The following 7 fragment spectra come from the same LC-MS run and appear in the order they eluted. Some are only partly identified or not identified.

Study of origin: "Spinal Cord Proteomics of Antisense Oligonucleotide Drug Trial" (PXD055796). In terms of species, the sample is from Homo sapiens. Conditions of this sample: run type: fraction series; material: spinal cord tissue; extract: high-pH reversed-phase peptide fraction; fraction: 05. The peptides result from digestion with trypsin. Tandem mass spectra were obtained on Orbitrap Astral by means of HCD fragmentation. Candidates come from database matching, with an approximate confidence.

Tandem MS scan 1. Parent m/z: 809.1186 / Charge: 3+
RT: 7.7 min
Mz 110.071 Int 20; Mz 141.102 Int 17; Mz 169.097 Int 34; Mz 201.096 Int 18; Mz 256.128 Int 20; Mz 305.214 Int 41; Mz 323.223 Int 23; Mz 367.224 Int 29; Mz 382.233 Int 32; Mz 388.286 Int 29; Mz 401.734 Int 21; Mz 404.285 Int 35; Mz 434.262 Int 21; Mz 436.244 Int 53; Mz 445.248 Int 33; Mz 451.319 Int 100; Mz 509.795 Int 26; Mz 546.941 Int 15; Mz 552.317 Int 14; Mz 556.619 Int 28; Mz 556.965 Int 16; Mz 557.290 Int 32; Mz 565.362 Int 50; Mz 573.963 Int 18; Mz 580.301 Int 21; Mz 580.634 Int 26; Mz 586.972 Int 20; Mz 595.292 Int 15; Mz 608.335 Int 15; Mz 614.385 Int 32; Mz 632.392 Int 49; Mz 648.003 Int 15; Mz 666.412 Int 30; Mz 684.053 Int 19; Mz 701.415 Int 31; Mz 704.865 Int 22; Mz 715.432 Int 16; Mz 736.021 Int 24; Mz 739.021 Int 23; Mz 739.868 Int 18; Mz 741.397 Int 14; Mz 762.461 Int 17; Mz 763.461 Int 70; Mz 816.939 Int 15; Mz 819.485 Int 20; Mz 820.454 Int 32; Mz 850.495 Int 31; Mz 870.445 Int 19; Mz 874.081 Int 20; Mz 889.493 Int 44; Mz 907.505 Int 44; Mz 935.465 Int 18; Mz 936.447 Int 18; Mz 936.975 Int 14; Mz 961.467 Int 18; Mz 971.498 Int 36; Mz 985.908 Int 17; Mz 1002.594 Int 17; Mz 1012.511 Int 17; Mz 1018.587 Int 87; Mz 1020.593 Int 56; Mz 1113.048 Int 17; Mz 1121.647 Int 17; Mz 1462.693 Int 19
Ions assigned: 451.319 is y1 +K(+304.21), 565.362 is y2 +N, 666.412 is y3 +T, 763.461 is y4 +P, 382.233 is y4++, 850.495 is y5 +S, 1018.587 is y7 +PA, 509.795 is y7++, 404.285 is b1 +(+304.21)-V, 632.392 is b3 +LD, 907.505 is b6 +TSS, 1020.593 is b7 +L, 1121.647 is b8 +T, 614.385 is b3-H2O, 715.432 is b4-H2O, 889.493 is b6-H2O, 141.102 is internal-AP-CO, 169.097 is internal-AP, 256.128 is internal-SAP, 305.214 is whole tag
Putative peptide: (+304.21)-VLDTSSLTQSAPASPTNK(+304.21) (near certain)
Precursor mass error: -0.7 ppm; Matched intensity: 47%; Taxon: Homo sapiens; Order not fixed by the main ion series: L2-D3, T4-S6, Q9-A11, P12-A13

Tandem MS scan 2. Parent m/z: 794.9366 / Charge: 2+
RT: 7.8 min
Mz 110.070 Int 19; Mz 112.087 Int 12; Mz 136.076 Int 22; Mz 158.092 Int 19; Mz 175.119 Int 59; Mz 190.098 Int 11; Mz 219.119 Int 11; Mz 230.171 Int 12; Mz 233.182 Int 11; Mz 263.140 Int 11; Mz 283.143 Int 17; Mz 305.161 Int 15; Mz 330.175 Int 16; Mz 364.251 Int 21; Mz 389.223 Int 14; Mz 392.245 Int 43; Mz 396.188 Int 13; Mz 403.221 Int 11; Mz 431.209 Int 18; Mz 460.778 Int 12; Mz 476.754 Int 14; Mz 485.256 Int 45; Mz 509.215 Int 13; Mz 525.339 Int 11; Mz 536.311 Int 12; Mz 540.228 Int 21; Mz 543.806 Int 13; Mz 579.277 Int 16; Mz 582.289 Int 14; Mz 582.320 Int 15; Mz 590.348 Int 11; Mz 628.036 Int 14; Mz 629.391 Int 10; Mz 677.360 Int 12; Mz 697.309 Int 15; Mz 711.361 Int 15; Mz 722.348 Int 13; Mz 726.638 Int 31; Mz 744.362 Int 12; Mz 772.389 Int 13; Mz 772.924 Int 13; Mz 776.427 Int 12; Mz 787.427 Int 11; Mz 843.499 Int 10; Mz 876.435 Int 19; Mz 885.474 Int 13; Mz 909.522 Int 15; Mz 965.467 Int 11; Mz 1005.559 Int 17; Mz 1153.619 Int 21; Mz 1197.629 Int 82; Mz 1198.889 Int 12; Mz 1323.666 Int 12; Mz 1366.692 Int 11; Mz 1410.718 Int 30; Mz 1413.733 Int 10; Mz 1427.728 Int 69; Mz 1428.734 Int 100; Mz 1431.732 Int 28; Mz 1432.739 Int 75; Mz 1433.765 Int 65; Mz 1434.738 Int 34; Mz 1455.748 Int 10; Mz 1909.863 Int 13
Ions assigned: 175.119 is y1 +R, 485.256 is y3 +YF, 885.474 is y7, 1197.629 is y10 +PTN, 392.245 is b1 +(+304.21)-S, 590.348 is b3 +PT, 1005.559 is b7, 158.092 is y1-NH3, 305.161 is y2-NH3, 787.427 is b5-H2O, 364.251 is a1, 112.087 is imm. R-NH3, 136.076 is imm. Y
Putative peptide: (+304.21)-SPTNTISVYFR (near certain)
Precursor mass error: +0.3 ppm; Matched intensity: 27%; Taxon: Homo sapiens; Order not fixed by the main ion series: P2-T3, T5-S7, Y9-F10

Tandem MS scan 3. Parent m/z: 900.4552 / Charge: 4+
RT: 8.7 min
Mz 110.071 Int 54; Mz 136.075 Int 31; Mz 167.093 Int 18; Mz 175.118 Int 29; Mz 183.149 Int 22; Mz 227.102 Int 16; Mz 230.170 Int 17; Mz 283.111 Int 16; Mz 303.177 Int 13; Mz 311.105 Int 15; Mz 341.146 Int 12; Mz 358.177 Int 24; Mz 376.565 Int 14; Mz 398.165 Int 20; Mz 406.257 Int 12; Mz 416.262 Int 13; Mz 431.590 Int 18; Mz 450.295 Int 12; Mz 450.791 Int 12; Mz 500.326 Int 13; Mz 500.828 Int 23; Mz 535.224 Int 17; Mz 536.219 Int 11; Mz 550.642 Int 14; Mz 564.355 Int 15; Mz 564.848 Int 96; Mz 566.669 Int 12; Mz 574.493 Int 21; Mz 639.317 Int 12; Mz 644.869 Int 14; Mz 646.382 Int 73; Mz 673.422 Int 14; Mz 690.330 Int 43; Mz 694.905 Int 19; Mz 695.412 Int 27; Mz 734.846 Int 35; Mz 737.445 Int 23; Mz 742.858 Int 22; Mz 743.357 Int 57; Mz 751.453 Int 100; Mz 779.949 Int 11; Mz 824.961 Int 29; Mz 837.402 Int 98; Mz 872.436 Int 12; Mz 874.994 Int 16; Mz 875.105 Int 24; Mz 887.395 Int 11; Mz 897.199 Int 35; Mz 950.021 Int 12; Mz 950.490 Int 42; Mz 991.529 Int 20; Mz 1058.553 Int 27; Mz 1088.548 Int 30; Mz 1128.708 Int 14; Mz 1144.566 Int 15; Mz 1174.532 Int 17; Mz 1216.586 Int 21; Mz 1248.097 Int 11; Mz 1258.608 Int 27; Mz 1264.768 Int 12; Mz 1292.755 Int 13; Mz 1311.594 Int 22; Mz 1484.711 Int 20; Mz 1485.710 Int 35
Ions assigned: 175.118 is y1 +R, 303.177 is y2 +Q, 416.262 is y3 +I, 690.330 is y5 +NC(+57.02), 837.402 is y6 +F, 950.490 is y7 +I, 1144.566 is y9 +GH, 1258.608 is y10 +N, 1484.711 is y12 +PE, 742.858 is y12++, 450.791 is b2++ +(+304.21)-YK(+304.21), 500.326 is b3++ +V, 1128.708 is b4 +E, 564.848 is b4++, 646.382 is b5++ +Y, 694.905 is b6++ +P, 751.453 is b7++ +I, 824.961 is b8++ +M(+15.99), 950.021 is b10++ +YS, 991.529 is b11-H2O++, 1248.097 is b16-NH3++, 227.102 is internal-PE, 283.111 is internal-M(+15.99)Y-CO, 311.105 is internal-M(+15.99)Y, 341.146 is internal-PEN, 358.177 is internal-PIM(+15.99), 398.165 is internal-PENG, 535.224 is internal-PENGH, 110.071 is imm. H, 136.075 is imm. Y, 695.412 is b6++ isotope, 1485.710 is y12 isotope
Putative peptide: (+304.21)-YK(+304.21)VEYPIM(+15.99)YSTDPENGHIFNC(+57.02)IQR (near certain)
Precursor mass error: +1.0 ppm; Matched intensity: 62%; Taxon: Homo sapiens; Order not fixed by the main ion series: Y1-K2, Y9-S10, T11-D12, P13-E14, G16-H17, N20-C21

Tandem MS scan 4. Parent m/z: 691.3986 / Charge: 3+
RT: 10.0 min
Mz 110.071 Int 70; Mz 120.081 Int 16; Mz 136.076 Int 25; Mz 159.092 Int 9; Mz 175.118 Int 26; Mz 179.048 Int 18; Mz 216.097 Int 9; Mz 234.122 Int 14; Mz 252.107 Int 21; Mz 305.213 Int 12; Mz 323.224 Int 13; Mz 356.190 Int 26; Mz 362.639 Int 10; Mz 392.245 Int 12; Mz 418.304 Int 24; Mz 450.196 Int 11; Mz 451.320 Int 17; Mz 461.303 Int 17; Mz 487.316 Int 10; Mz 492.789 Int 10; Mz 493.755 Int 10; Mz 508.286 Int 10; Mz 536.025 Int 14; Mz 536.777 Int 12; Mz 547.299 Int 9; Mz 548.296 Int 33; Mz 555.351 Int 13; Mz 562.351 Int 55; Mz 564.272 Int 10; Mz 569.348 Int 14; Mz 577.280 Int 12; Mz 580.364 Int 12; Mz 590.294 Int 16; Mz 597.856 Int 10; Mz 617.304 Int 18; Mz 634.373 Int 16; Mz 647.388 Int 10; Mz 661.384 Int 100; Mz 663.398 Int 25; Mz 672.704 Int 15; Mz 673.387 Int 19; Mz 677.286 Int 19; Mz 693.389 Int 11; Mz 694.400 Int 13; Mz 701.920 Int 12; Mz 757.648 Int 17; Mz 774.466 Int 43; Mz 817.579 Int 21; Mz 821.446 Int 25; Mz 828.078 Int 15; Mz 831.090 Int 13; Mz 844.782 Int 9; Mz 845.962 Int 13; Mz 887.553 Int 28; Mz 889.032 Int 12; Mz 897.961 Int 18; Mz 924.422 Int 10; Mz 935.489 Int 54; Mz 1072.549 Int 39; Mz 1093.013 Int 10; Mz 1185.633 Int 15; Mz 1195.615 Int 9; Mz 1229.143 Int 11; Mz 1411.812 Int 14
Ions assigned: 175.118 is y1 +R, 693.389 is y5, 821.446 is y6 +Q, 935.489 is y7 +N, 1072.549 is y8 +H, 536.777 is y8++, 1185.633 is y9 +L, 1411.812 is y11 +LL, 548.296 is b2 +(+304.21)-DQ, 661.384 is b3 +L, 774.466 is b4 +L, 887.553 is b5 +L, 569.348 is b7++ +LH, 450.196 is y3-NH3, 392.245 is a1, 252.107 is internal-HN, 356.190 is internal-NQL, 110.071 is imm. H, 136.076 is imm. Y, 305.213 is whole tag
Putative peptide: (+304.21)-DQLLLLHNQLLYER (near certain)
Precursor mass error: -0.5 ppm; Matched intensity: 48%; Taxon: Homo sapiens; Order not fixed by the main ion series: D1-Q2, L10-E13

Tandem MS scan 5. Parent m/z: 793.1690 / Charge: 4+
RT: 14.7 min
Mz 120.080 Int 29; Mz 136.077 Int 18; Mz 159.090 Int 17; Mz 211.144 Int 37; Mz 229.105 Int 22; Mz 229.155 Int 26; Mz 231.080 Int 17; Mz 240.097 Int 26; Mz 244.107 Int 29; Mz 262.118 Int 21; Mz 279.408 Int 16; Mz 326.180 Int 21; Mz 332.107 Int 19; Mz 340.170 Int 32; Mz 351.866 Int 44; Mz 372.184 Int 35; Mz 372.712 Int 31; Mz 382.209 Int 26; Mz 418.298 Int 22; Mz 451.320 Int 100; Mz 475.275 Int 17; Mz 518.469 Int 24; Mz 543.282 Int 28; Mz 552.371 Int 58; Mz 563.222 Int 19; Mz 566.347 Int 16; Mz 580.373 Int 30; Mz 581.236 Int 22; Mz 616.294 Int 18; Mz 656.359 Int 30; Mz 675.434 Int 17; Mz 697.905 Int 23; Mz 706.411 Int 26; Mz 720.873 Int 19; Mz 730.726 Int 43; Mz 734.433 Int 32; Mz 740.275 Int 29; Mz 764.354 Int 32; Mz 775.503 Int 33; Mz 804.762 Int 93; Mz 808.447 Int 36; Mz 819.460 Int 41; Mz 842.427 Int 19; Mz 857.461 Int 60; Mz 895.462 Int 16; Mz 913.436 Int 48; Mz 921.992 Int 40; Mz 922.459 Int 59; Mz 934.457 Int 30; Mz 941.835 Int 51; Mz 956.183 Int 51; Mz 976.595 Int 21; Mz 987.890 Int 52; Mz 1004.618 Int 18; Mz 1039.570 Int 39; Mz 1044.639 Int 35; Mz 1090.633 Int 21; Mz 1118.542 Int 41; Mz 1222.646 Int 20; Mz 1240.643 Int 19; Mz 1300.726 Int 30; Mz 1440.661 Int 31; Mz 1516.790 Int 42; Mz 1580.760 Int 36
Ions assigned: 451.320 is y1 +K(+304.21), 552.371 is y2 +T, 1240.643 is y7, 720.873 is y9++ +IS, 922.459 is b6, 159.090 is imm. W
Putative peptide: (+304.21)-ALSEGC(+57.02)PLLEQLNISWC(+57.02)DQVTK(+304.21) (toss-up)

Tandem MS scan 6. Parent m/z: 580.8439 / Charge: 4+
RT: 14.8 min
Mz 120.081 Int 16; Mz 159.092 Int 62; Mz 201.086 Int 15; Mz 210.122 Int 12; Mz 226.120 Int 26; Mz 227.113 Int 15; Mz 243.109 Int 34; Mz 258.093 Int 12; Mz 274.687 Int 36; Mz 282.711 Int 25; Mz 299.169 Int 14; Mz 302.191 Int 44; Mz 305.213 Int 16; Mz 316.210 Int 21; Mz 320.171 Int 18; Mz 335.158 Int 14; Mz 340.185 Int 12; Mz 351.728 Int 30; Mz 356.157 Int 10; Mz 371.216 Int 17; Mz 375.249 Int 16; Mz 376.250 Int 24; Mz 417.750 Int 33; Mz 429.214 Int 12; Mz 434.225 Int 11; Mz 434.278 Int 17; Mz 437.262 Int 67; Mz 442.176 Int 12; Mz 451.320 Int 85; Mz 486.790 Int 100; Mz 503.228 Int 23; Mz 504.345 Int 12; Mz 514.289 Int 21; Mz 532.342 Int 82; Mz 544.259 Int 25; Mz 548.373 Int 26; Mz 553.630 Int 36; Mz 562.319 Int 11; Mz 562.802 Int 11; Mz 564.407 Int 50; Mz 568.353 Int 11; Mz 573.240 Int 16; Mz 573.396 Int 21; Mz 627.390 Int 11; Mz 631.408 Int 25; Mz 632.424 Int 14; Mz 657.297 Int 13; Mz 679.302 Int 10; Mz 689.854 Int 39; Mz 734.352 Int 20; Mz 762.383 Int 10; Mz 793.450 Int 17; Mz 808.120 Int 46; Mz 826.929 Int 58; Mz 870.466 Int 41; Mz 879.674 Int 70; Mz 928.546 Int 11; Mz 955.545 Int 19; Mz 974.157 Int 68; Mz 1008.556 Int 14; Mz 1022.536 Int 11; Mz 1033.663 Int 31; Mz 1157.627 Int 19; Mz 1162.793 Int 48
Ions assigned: 451.320 is y1 +K(+304.21), 564.407 is y2 +I, 282.711 is y2++, 1033.663 is y7, 532.342 is b2 +(+304.21)-QV, 631.408 is b3 +V, 955.545 is b6-NH3, 504.345 is a2, 159.092 is imm. W, 305.213 is whole tag
Putative peptide: (+304.21)-QVVNQVWEAADVLIK(+304.21) (very likely)
Precursor mass error: +0.7 ppm; Matched intensity: 23%; Taxon: Homo sapiens; Order not fixed by the main ion series: Q1-V2, N4-E8, A9-L13

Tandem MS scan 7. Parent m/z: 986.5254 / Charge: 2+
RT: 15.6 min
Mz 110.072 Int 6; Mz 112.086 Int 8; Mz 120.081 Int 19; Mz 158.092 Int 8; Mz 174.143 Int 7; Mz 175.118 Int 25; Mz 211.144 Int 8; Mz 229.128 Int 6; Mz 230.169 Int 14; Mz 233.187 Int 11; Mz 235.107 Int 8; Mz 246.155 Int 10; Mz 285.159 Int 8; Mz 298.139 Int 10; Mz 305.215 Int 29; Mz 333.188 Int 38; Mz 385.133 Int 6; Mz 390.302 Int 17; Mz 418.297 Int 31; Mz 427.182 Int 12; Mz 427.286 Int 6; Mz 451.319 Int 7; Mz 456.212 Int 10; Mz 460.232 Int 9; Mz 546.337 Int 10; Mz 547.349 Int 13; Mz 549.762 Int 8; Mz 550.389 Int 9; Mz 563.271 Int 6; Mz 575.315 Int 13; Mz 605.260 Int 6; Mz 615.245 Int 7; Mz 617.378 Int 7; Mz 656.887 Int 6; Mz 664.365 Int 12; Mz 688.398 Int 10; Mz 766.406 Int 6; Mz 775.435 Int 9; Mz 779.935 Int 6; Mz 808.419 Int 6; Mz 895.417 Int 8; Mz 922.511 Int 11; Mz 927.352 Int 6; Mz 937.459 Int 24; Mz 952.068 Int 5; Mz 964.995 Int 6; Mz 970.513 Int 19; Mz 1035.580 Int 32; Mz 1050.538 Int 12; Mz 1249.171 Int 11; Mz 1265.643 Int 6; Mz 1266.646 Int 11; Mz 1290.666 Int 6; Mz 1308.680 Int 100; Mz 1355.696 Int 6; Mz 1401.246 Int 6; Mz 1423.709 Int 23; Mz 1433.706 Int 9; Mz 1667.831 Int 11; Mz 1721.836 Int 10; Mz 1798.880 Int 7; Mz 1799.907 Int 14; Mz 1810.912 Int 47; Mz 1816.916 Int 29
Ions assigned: 175.118 is y1 +R, 246.155 is y2 +A, 333.188 is y3 +S, 575.315 is y5 +LE, 688.398 is y6 +L, 775.435 is y7 +S, 922.511 is y8 +F, 1035.580 is y9 +I, 1308.680 is y12 +GSE, 1423.709 is y13 +D, 418.297 is b1 +(+304.21)-L, 664.365 is b3 +MD, 808.419 is b5 +GS, 937.459 is b6 +E, 1050.538 is b7 +I, 158.092 is y1-NH3, 229.128 is y2-NH3, 1290.666 is y12-H2O, 1266.646 is b9-H2O, 390.302 is a1, 235.107 is internal-FS, 112.086 is imm. R-NH3, 120.081 is imm. F, 305.215 is whole tag
Putative peptide: (+304.21)-LMDGSEIFSLLESAR (near certain)
Precursor mass error: +2.8 ppm; Matched intensity: 54%; Taxon: Homo sapiens; Order not fixed by the main ion series: G4-S5, L11-E12